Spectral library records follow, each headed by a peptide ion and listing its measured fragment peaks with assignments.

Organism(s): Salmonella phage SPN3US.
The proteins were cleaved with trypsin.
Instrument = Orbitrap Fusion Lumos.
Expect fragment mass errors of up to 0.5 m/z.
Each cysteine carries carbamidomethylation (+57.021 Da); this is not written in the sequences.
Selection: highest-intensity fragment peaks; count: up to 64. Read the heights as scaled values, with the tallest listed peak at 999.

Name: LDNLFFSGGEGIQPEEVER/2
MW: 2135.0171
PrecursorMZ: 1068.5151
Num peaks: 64
110.13 206
120.07 267 imm(F)
129.20 448
136.14 208
147.21 301
175.13 612 y1
183.15 239
185.10 414
200.12 352
201.19 200
212.18 217
213.13 272
227.04 224
228.20 260
229.13 370 b2
230.02 253
258.20 199
261.13 295
272.22 399
284.17 445
304.14 224 y2
313.13 208
322.23 210
325.13 496 b3-H2O
330.16 213
342.13 251
343.11 816 b3
344.12 238
355.10 213
371.17 219
375.17 293
385.18 216 y3-H2O
395.19 207
400.40 212
409.29 216
411.18 236
413.21 470
415.13 233
426.23 203
428.29 259 a4
445.16 251
456.46 207
469.28 256
473.22 230
480.34 210
483.22 203
484.26 217
488.27 234
490.21 288
512.21 403
514.29 290 y4-H2O
529.23 199
532.26 345 y4
558.26 209
598.28 223
742.44 256
758.38 999 y6
857.24 251
886.38 405 y7
970.53 234
1050.53 197
1056.49 403 y9
1299.62 299 y12
1386.53 256 y13
Match confidence: 99%

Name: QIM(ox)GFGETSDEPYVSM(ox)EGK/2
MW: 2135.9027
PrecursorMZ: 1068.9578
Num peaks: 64
120.17 116 imm(F)
129.10 226 y1-H2O
175.06 98
196.29 115
197.22 173
199.19 120
200.15 408
204.16 235 y2
205.07 174
214.18 434 a2
224.09 130 b2-H2O
242.22 198 b2
244.11 139
261.08 103
315.07 158
325.19 101
333.13 160 y3
346.23 115
352.07 167
357.22 123
371.22 192 b3-H2O
372.16 522 b3-NH3
389.19 125 b3
391.21 110
397.18 99
414.21 104
429.13 999 b4-NH3
430.08 99 b4-NH3 isotope
468.26 103
480.22 237 y4
484.19 135
485.16 120
496.17 100
502.06 113
503.30 409
547.19 108
548.20 369
549.17 108
567.18 845 y5
568.33 115 y5 isotope
575.25 115 b5-H2O
576.32 239 b5-NH3
593.32 107 b5
594.35 117
601.31 102
602.34 160
632.02 107
633.12 125
638.74 107
666.29 358 y6
682.41 129
695.34 106
829.42 163 y7
862.32 388 b8-H2O
926.37 695 y8
996.06 152
1005.23 114 y18 2+
1019.13 104
1036.91 165
1050.55 150
1051.47 213
1055.50 195 y9
1059.83 121 precursor-H2O 2+
1257.62 103 y11
Match confidence: 99%